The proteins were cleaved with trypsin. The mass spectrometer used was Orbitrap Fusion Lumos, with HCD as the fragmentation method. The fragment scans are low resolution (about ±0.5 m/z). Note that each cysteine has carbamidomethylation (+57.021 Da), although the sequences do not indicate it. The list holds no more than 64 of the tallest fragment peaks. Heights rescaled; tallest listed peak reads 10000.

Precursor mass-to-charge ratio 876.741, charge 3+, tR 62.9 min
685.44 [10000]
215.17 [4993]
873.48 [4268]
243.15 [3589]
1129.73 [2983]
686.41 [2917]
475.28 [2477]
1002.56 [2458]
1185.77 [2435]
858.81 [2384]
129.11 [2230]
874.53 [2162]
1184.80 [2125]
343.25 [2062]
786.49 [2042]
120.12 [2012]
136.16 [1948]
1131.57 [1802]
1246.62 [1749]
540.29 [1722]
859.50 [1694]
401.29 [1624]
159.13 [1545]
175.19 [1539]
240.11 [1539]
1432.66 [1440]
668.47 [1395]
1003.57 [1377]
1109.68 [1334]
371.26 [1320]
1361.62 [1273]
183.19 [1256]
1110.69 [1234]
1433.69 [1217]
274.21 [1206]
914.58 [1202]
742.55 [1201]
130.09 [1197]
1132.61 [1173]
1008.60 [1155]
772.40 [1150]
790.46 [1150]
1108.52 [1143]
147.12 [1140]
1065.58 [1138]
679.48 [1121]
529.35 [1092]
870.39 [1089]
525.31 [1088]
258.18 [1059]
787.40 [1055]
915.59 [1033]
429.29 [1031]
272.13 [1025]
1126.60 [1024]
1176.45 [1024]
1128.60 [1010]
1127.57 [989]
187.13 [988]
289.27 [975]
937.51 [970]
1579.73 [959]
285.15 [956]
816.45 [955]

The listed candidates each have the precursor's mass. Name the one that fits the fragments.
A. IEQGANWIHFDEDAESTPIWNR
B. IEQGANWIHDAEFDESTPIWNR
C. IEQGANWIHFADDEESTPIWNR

C, peptide IEQGANWIHFADDEESTPIWNR. b and y ions matched: 19 for A, 18 for B and 22 for C.

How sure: high
Peak labels: y1 175.19, y2 289.27, y3 475.28, y5 685.44, y6 786.49, y7 873.48, y8 1002.56, y9 1131.57, y10 1246.62, y11 1361.62, y12 1432.66, y13 1579.73, y13++ 790.46, y14++ 858.81, y16++ 1008.60, y17++ 1065.58, y19++ 1129.73, b2 243.15, b3 371.26, b9++ 525.31, y2-NH3 272.13, a2 215.17, a3 or y5++ 343.25, immonium F 120.12, immonium W 159.13, y5 13C 686.41, y6 13C 787.40, y7 13C 874.53, y8 13C 1003.57, y9 13C 1132.61, y12 13C 1433.69